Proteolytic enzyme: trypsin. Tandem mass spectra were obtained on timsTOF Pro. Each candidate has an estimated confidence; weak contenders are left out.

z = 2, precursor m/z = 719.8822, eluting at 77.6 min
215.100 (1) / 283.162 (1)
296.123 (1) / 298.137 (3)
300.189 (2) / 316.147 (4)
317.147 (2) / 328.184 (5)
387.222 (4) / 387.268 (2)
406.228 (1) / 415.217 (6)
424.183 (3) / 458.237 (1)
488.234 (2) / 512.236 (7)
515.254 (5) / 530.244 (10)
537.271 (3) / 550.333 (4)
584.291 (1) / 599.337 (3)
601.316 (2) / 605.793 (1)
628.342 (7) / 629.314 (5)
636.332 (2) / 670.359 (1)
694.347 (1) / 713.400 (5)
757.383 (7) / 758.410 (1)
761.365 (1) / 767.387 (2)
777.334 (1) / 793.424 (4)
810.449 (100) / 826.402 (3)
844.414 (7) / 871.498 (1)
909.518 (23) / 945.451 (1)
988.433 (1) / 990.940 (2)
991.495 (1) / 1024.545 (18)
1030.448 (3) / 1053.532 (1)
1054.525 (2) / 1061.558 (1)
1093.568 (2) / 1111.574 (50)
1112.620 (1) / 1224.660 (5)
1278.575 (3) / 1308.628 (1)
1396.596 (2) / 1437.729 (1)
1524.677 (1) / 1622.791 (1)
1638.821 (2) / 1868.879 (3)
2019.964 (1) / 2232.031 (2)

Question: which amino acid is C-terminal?
Arginine (R).

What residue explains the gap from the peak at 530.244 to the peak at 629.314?
Observed difference: 99.070. Matching residue: valine (V). Residue mass: 99.068.

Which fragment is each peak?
{"215.100": "b2", "298.137": "internal ISD-18", "300.189": "a3", "316.147": "internal ISD", "328.184": "b3", "387.222": "a4", "387.268": "y3", "415.217": "b4", "424.183": "internal PYY", "512.236": "b5-18", "530.244": "b5", "537.271": "internal PYYI", "550.333": "y4", "601.316": "a6", "629.314": "b6", "636.332": "internal PYYIV", "713.400": "y5", "793.424": "y6-17", "810.449": "y6", "909.518": "y7", "1024.545": "y8", "1093.568": "y9-18", "1111.574": "y9", "1224.660": "y10"}

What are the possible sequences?
DVISDVPYYIVR
Confidence in the match: confident

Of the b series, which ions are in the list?
b2, b3, b4, b5 and b6.

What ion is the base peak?
The ion y6 gives the peak at m/z 810.449; it corresponds to the last 6 residues (PYYIVR), charge 1+.

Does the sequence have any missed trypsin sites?
None were missed.

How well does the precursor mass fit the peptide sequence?
The mass error is -0.4 ppm, as the calculated m/z is 719.8825.